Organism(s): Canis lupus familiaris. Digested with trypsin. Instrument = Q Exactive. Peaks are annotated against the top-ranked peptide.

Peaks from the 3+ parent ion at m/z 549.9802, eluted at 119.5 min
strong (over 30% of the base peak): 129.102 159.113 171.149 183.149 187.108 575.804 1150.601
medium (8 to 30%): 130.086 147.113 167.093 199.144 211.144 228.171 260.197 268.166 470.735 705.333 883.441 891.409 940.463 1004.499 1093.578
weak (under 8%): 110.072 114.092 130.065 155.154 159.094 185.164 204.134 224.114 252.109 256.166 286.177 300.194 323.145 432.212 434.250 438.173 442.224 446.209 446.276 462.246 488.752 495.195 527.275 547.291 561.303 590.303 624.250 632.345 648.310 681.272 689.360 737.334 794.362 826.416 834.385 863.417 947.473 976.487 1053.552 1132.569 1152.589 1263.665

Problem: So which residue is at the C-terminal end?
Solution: Lysine, i.e. K.

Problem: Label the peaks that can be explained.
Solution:
y1: 147.113
y2: 260.197
y3: 446.276
y4: 561.303
y5: 689.360
y6: 883.441
y6 2+: 442.224
y7: 940.463
y7 2+: 470.735
y8: 1053.552
y8 2+: 527.275
y9: 1150.601
y9 2+: 575.804
y10 2+: 632.345
b2: 199.144
b3: 286.177
y1-H2O: 129.102
y1-NH3: 130.086
b3-H2O: 268.166
a2: 171.149
int. VS-CO: 159.113
int. LP-CO: 183.149
int. VS: 187.108
int. LP: 211.144
int. GH(+57.02)-CO: 224.114
int. GH(+57.02): 252.109
int. SVL: 300.194
int. H(+57.02)Q: 323.145
int. H(+57.02)QD: 438.173
int. PIGH(+57.02): 462.246
int. GH(+57.02)QD: 495.195
int. PIGH(+57.02)Q: 590.303
int. H(+57.02)QDW: 624.250
int. PIGH(+57.02)QD: 705.333
immonium H: 110.072
immonium W: 159.094

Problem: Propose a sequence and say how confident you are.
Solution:
1) VVSVLPIGH(+57.02)QDWLK, good, 90%

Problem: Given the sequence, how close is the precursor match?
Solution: Calc. m/z 549.9788, error +2.6 ppm.

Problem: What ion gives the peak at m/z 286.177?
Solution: m/z 286.177, ion b3, the first 3 residues (VVS), charge 1+.

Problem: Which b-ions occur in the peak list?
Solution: b2 and b3.

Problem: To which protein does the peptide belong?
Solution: Ig-like domain-containing protein (A0A8C0M9A5), residues 385 to 398 (shared; other genes: 16).